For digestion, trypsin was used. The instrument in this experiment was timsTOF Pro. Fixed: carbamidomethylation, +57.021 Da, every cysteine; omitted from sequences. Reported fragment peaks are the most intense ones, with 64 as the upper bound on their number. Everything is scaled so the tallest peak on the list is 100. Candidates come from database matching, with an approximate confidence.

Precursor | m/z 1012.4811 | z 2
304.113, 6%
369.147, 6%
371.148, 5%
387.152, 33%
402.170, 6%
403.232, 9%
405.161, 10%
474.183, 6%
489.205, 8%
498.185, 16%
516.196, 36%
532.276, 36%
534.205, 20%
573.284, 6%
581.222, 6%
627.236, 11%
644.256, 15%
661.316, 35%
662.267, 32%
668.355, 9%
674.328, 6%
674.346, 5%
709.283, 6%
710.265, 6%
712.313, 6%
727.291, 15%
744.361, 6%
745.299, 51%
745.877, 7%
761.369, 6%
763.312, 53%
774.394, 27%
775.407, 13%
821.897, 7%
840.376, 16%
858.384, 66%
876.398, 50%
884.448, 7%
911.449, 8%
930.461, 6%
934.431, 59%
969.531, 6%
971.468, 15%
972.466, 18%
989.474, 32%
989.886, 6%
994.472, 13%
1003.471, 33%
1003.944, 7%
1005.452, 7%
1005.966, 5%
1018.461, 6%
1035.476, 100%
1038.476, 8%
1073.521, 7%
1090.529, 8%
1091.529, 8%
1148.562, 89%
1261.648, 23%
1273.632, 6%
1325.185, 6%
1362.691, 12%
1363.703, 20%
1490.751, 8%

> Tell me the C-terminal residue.
Arginine, R.

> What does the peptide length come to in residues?
It contains 17 residues.

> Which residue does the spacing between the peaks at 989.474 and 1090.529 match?
That is a gap of 101.055, so it matches threonine (T) (residue mass 101.048).

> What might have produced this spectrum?
- DSTTEQTILTCLEELDR - 0.99

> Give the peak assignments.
{"y(3)": 403.232, "y(4)": 532.276, "y(5)": 661.316, "y(6)": 774.394, "y(7)": 934.431, "y(8)": 1035.476, "y(9)": 1148.562, "y(10)": 1261.648, "y(11)": 1362.691, "y(12)": 1490.751, "y(12) 2+": 745.877, "y(15) 2+": 911.449, "b(3)": 304.113, "b(4)": 405.161, "b(5)": 534.205, "b(6)": 662.267, "b(7)": 763.312, "b(8)": 876.398, "b(9)": 989.474, "b(10)": 1090.529, "y(8)-NH3": 1018.461, "b(4)-H2O": 387.152, "b(5)-H2O": 516.196, "b(6)-H2O": 644.256, "b(7)-H2O": 745.299, "b(8)-H2O": 858.384, "b(9)-H2O": 971.468, "p-H2O 2+": 1003.471, "b(9)-H2O isotope": 972.466, "b(10) isotope": 1091.529}